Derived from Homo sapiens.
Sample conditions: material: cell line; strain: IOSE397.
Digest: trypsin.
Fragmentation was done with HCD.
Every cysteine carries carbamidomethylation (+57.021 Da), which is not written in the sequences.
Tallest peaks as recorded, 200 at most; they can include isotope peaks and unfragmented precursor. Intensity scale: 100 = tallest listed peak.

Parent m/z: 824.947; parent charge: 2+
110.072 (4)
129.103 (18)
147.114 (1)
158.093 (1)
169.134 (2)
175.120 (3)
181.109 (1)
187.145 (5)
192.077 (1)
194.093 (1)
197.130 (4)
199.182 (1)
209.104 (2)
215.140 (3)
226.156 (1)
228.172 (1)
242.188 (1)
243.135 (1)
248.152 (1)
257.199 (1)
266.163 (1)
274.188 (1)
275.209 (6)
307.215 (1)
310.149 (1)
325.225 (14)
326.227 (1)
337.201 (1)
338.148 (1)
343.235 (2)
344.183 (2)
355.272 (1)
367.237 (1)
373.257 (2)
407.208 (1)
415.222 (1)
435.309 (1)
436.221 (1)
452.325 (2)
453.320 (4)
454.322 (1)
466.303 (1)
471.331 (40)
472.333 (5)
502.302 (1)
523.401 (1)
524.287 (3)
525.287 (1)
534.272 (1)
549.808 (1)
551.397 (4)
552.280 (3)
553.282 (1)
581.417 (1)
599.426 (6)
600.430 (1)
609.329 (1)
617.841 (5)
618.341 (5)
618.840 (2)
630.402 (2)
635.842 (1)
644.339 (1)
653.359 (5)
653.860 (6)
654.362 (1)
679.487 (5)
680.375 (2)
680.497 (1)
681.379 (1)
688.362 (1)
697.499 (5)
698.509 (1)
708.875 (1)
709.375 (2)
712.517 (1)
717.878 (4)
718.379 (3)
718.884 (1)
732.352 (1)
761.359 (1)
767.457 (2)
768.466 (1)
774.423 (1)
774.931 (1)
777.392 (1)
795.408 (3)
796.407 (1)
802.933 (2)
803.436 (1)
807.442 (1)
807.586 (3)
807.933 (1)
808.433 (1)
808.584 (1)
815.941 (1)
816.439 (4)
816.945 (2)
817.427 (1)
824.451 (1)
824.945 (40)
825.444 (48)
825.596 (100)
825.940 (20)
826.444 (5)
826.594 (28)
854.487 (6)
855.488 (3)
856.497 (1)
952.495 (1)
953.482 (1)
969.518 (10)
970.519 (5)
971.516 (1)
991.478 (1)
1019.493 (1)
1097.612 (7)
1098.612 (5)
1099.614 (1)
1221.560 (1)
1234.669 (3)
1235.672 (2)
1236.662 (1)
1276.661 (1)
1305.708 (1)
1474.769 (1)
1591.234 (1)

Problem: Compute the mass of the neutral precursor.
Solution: The calculation (m/z − 1.00728) × 2 returns 1647.879 Da.

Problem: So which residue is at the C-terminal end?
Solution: R, arginine.

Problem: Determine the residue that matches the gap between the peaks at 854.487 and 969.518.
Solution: A gap of 115.031 fits aspartate (D), residue mass 115.027.

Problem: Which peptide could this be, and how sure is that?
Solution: TLEAHKDSHKEVVR
Posterior probability: 99%
Not ruled out: none in contention

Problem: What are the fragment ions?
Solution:
| m/z | ion |
|---|---|
| 110.072 | Imm-H |
| 158.093 | y1-NH3 |
| 175.120 | y1 |
| 187.145 | a2 |
| 197.130 | b2-H2O |
| 215.140 | b2 |
| 274.188 | y2 |
| 337.201 | internal AHK |
| 338.148 | internal EAH |
| 344.183 | b3 |
| 373.257 | y3 |
| 415.222 | b4 |
| 502.302 | y4 |
| 524.287 | a5 |
| 525.287 | a5 M+1 |
| 534.272 | b5-H2O |
| 552.280 | b5 |
| 553.282 | b5 M+1 |
| 609.329 | y10-NH3++ |
| 617.841 | y10++ |
| 618.341 | y10++ M+1 |
| 618.840 | y10++ M+2 |
| 630.402 | y5 |
| 653.359 | y11++ |
| 653.860 | y11++ M+1 |
| 654.362 | y11++ M+2 |
| 680.375 | b6 |
| 681.379 | b6 M+1 |
| 688.362 | b12++ |
| 708.875 | y12-H2O++ |
| 717.878 | y12++ |
| 718.379 | y12++ M+1 |
| 718.884 | y12++ M+2 |
| 767.457 | y6 |
| 768.466 | y6 M+1 |
| 774.423 | y13++ |
| 777.392 | b7-H2O |
| 795.408 | b7 |
| 796.407 | b7 M+1 |
| 815.941 | precursor-H2O++ |
| 816.439 | precursor-NH3++ |
| 816.945 | precursor-NH3++ M+1 |
| 824.945 | precursor++ |
| 825.444 | precursor++ M+1 |
| 825.940 | precursor++ M+2 |
| 826.444 | precursor++ M+3 |
| 854.487 | y7 |
| 855.488 | y7 M+1 |
| 856.497 | y7 M+2 |
| 952.495 | y8-NH3 |
| 969.518 | y8 |
| 970.519 | y8 M+1 |
| 971.516 | y8 M+2 |
| 1019.493 | b9 |
| 1097.612 | y9 |
| 1098.612 | y9 M+1 |
| 1099.614 | y9 M+2 |
| 1234.669 | y10 |
| 1235.672 | y10 M+1 |
| 1305.708 | y11 |
| 1474.769 | b13 |

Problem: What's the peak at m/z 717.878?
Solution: Peak m/z 717.878 -> y12++: the last 12 residues (EAHKDSHKEVVR), charge 2+.

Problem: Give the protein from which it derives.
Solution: CLIP-associating protein 1 (CLASP1, Q7Z460), residues 1392 to 1405.

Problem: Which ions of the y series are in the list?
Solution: y1, y2, y3, y4, y5, y6, y7, y8, y9, y10, y11, y12 and y13.